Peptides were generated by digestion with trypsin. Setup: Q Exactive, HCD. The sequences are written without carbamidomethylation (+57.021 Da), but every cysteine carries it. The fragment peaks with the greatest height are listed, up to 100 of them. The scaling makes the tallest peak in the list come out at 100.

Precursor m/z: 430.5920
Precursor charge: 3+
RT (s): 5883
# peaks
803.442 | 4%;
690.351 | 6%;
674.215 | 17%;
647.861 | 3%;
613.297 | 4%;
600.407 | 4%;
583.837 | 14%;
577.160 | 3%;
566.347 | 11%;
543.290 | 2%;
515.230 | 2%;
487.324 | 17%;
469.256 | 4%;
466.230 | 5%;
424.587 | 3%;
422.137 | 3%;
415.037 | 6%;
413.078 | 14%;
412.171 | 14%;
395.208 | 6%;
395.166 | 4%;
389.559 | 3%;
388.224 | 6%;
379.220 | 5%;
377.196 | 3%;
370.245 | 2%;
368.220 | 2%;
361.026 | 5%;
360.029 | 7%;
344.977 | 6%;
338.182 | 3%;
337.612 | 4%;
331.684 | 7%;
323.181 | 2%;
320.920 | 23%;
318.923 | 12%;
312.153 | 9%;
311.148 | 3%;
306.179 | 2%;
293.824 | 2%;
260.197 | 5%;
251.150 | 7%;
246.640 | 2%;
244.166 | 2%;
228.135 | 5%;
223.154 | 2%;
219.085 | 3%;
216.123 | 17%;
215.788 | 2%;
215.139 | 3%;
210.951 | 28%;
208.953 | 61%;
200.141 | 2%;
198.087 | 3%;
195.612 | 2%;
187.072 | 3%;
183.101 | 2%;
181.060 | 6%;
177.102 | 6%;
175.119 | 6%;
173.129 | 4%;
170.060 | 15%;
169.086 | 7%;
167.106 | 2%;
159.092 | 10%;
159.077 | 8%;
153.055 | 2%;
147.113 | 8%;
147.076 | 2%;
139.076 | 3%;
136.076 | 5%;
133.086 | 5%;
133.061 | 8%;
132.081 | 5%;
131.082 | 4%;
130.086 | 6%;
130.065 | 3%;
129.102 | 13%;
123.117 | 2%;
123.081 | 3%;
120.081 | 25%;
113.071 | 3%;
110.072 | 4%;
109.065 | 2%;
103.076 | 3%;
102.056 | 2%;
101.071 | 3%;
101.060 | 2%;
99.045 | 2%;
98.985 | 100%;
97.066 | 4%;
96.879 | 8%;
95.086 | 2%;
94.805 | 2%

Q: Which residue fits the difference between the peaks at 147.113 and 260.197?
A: The separation is 113.084, consistent with leucine or isoleucine (L/I) at residue mass 113.084.

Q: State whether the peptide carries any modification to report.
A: No reportable modification.

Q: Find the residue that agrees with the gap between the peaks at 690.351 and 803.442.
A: Subtraction gives 113.091, which matches the residue mass of leucine or isoleucine (L/I) (113.084).

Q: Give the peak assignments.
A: 101.071 = imm. Q; 120.081 = imm. F; 129.102 = y1-H2O; 130.086 = y1-NH3; 131.082 = a2; 147.113 = y1; 159.077 = b2; 244.166 = y4^2; 260.197 = y2; 370.245 = y3-H2O; 424.587 = precursor-H2O^3; 487.324 = y4; 543.290 = b5; 566.347 = y9^2; 600.407 = y5; 690.351 = b6; 803.442 = b7

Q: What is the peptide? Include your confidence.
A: GTLRDFLVQIK [0.99]

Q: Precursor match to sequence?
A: The theoretical m/z is 430.5907, which gives an error of +3.0 ppm.

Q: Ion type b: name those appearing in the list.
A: b2, b5, b6 and b7.